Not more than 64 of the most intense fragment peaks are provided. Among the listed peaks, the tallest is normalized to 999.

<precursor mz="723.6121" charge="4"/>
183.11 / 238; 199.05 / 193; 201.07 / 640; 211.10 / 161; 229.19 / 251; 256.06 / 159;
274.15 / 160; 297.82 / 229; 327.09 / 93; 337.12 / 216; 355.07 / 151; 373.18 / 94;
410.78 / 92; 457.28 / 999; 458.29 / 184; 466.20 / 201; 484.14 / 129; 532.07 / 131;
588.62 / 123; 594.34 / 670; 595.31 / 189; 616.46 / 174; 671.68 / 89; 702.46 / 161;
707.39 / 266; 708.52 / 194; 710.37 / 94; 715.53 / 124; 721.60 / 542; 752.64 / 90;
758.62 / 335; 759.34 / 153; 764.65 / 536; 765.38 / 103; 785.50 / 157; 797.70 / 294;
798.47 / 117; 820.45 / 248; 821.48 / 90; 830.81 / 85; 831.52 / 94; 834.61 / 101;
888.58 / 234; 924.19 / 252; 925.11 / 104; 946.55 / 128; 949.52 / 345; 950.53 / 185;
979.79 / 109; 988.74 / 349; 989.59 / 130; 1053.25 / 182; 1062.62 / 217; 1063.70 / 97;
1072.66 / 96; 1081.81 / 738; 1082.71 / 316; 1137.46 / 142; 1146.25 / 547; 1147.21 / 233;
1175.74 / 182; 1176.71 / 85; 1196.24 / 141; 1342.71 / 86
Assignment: EVGSEVEGEEGEEKEVLLELLHPGQR
Reliability: 99%
Alternative assignments: n/a
PTMs: none
Calculated monoisotopic mass: 2890.4196 Da
Bonds covered: 14 of 25
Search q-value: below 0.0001
Measured neutral mass: 2890.419 Da
Labelled peaks: 201.07 is a2, 211.10 is b2-H2O, 229.19 is b2 or y4(2+), 297.82 is y5(2+), 373.18 is b4, 410.78 is y7(2+), 457.28 is y4, 458.29 is y4 M+1, 484.14 is b5-H2O, 594.34 is y5, 595.31 is y5 M+1, 616.46 is y16(3+) or b12(2+), 702.46 is y12(2+) or y18(3+), 707.39 is y6, 721.60 is y19(3+), 759.34 is a8, 764.65 is y20(3+), 797.70 is y21(3+), 820.45 is y7, 821.48 is y7 M+1, 924.19 is y16(2+), 949.52 is y8, 950.53 is y8 M+1, 988.74 is y17(2+), 1053.25 is y18(2+), 1062.62 is y9, 1063.70 is y9 M+1, 1072.66 is y19-H2O(2+), 1081.81 is y19(2+), 1146.25 is y20(2+), 1175.74 is y10, 1176.71 is y10 M+1

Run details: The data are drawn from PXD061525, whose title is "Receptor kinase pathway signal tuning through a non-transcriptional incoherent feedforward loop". In terms of species, the sample is from Arabidopsis thaliana. Conditions of this sample: treatment: CLE45 peptide; material: roots; dose: 20 nM; time: 3 h treatment; extract: anti-GFP immunoprecipitate, gel lane 15-250 kDa. The protease used was trypsin. Data were collected on Orbitrap Fusion. Fragment tolerance: 0.5 m/z.